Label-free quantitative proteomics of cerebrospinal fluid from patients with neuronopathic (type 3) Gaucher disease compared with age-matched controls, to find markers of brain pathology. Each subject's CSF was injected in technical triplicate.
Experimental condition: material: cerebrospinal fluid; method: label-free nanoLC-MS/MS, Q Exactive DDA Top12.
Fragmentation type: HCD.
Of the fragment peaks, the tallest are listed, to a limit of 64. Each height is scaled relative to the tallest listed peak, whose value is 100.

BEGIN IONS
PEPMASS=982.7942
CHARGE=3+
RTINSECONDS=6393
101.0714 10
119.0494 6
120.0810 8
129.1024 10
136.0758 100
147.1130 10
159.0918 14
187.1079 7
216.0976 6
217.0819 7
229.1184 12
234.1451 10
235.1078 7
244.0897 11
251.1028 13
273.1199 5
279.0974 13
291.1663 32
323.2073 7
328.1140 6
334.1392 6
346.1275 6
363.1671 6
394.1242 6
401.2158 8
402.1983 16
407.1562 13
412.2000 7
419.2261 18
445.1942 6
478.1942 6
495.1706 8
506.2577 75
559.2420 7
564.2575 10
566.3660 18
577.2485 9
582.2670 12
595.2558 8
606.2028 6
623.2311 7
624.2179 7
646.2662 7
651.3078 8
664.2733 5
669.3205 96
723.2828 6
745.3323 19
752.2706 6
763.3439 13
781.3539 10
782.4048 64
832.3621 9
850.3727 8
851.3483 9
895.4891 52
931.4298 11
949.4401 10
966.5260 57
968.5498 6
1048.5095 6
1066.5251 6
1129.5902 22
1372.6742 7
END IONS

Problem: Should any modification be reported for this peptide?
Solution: No modification to report.

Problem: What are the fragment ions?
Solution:
* 136.0758 = Imm-Y
* 669.3205 = y(6)
* 506.2577 = y(5)
* 782.4048 = y(7)
* 966.5260 = y(9)
* 895.4891 = y(8)
* 291.1663 = y(3)
* 1129.5902 = y(10)
* 419.2261 = y(4)
* 402.1983 = y(4)-NH3
* 159.0918 = Imm-W
* 763.3439 = b(7)-H2O
* 279.0974 = internal-DY
* 251.1028 = internal-YS
* 407.1562 = internal-YDQ
* 229.1184 = internal-VE
* 101.0714 = Imm-Q
* 949.4401 = b(9)-H2O
* 147.1130 = y(1)
* 781.3539 = b(7)
* 234.1451 = y(2)
* 129.1024 = y(1)-H2O
* 401.2158 = y(4)-H2O
* 595.2558 = b(5)
* 495.1706 = internal-TDYD
* 850.3727 = b(8)-H2O
* 651.3078 = y(6)-H2O
* 217.0819 = internal-TD
* 187.1079 = internal-SV
* 1372.6742 = y(12)
* 235.1078 = internal-YA
* 1066.5251 = b(10)
* 478.1942 = internal-DQYA
* 394.1242 = internal-DYD
* 328.1140 = internal-ETD-H2O
* 216.0976 = internal-SQ
* 346.1275 = internal-ETD
* 363.1671 = internal-QYA
* 1048.5095 = b(10)-H2O
* 445.1942 = internal-VETD
* 664.2733 = b(6)-H2O
* 273.1199 = internal-SQG

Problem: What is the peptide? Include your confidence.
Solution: WGSTYSVSVVETDYDQYALLYSQGSK - 0.99